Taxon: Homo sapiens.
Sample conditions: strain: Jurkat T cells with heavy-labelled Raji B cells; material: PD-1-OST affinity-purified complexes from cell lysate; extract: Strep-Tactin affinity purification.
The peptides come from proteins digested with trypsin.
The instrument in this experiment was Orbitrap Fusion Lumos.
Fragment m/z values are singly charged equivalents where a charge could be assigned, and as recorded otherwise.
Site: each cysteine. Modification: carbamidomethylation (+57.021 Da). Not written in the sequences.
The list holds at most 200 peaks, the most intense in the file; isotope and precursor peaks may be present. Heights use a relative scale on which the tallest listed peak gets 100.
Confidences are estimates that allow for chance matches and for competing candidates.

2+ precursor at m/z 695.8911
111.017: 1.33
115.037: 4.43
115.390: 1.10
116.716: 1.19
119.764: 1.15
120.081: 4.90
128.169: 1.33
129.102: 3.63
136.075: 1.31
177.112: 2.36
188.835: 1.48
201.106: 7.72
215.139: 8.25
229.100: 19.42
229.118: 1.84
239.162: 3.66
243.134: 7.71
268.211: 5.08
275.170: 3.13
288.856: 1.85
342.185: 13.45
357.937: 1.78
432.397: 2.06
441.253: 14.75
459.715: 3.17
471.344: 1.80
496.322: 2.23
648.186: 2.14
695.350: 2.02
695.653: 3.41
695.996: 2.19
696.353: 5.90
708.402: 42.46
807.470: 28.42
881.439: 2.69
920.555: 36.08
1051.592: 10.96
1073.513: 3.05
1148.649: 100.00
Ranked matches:
#1 LEPMIVPDLDLK(+8) | 99%
Precursor error: +0.5 ppm; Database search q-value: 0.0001; Protein's organism: Homo sapiens; Residues the ladder does not order: L1-E2, P7-D8, L9-D10, L11-K12
Peak identities:
int(PM-CO)	201.106
a2	215.139
int(PM)	229.100
int(DL)	229.118
b2	243.134
y2	268.211
int(PMI)	342.185
int(PMIV)	441.253
y4	496.322
y6	708.402
y7	807.470
y8	920.555
y9	1051.592
y10	1148.649